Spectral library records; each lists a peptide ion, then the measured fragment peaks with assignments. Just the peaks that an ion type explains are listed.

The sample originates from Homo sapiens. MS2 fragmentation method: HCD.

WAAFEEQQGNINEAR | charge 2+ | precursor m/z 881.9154
[120.081,0.05] (imm(F))
[159.092,0.11] (imm(W))
[175.119,0.21] (y1)
[230.129,0.09] (a2)
[246.156,0.23] (y2)
[258.125,0.42] (b2)
[329.163,0.64] (b3)
[375.199,0.09] (y3)
[448.233,0.20] (a4)
[476.225,0.07] (b4)
[489.246,0.70] (y4)
[602.330,0.10] (y5)
[605.276,0.21] (b5)
[716.366,0.13] (y6)
[717.839,0.11] (y12^2+)
[734.316,0.11] (b6)
[744.837,0.07] (y13-NH3^2+)
[745.338,0.12] (y13-NH3^2+ M+1)
[753.356,0.36] (y13^2+)
[773.393,1.00] (y7)
[862.371,0.13] (b7)
[872.905,0.11] (precursor-H2O^2+)
[873.412,0.59] (precursor-NH3^2+)
[901.458,0.60] (y8)
[990.441,0.23] (b8)
[1029.518,0.47] (y9)
[1158.540,0.46] (y10)
[1256.567,0.09] (b11-H2O)
[1274.574,0.09] (b11)
[1287.608,0.49] (y11)
[1434.663,0.30] (y12)
[1505.693,0.22] (y13)
How sure: 95%

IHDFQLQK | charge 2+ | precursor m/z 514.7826
[110.072,0.20] (imm(H))
[120.082,0.02] (imm(F))
[129.103,0.16] (y1-H2O)
[130.087,0.09] (y1-NH3)
[147.114,0.16] (y1)
[223.156,0.13] (a2)
[242.150,0.02] (internal QL)
[251.152,0.45] (b2)
[253.094,0.12] (internal HD)
[257.163,0.06] (y2-H2O)
[258.146,0.10] (y2-NH3)
[275.172,0.09] (y2)
[276.134,0.02] (internal FQ)
[321.157,0.03] (b5^2+)
[366.179,0.08] (b3)
[388.256,0.10] (y3)
[391.161,0.12] (internal DFQ)
[449.727,0.08] (y7-NH3^2+)
[458.240,1.00] (y7^2+)
[504.246,0.03] (internal DFQL)
[528.224,0.07] (internal HDFQ)
[613.316,0.02] (a5)
[624.286,0.02] (b5-NH3)
[641.310,0.20] (b5)
[663.389,0.14] (y5)
[761.385,0.07] (y6-NH3)
[778.413,0.65] (y6)
[882.452,0.03] (b7)
[915.475,0.10] (y7)
How sure: 99%